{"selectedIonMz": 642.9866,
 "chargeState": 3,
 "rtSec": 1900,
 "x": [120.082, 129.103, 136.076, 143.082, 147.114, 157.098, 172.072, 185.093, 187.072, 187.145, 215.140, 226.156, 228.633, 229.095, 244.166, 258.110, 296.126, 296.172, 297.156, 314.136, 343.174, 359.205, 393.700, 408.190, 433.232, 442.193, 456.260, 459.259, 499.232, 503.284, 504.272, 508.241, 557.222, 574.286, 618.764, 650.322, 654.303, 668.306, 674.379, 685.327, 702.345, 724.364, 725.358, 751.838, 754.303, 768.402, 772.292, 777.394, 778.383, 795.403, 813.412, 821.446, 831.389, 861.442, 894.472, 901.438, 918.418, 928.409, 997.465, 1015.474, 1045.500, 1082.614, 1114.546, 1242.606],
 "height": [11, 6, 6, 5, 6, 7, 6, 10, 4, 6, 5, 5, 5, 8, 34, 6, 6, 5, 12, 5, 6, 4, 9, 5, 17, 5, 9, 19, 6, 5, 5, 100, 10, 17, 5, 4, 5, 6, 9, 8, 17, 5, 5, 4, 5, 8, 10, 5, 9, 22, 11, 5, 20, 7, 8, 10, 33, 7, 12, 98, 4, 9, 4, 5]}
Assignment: GNGLTLEGAVPSEQDSQPK (confidence 0.99)
Modified residues: none
Molecular formula: C80H131N23O32
Theoretical neutral mass: 1925.9330 Da
Precursor mass error: +2.6 ppm
Share of listed intensity explained: 69%
Bonds covered: 12 of 18
Protein: LIM/homeobox protein Lhx6 (LHX6, Q9UPM6)
Position in protein: 199-217
Organism: Homo sapiens
Measured neutral mass: 1925.938 Da
Interpreted peaks: 129.103 (y1-H2O+), 147.114 (y1+), 157.098 (int. PS-CO), 172.072 (b2+), 185.093 (int. PS), 187.072 (int. EG), 187.145 (int. LT-CO), 215.140 (int. LT), 226.156 (y2-H2O+), 229.095 (b3+), 244.166 (y2+), 258.110 (int. EQ), 296.126 (int. PSE-H2O), 314.136 (int. PSE), 442.193 (int. PSEQ), 459.259 (y4+), 499.232 (y9-H2O++), 508.241 (y9++), 557.222 (int. PSEQD), 574.286 (y5+), 702.345 (y6+), 724.364 (b8-H2O+), 795.403 (b9-H2O+), 813.412 (b9+), 831.389 (y7+), 894.472 (b10-H2O+), 918.418 (y8+), 997.465 (y9-H2O+), 1015.474 (y9+), 1114.546 (y10+), 1242.606 (y12+)

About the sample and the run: In terms of species, the sample is from Homo sapiens. Peptide fragmentation: HCD.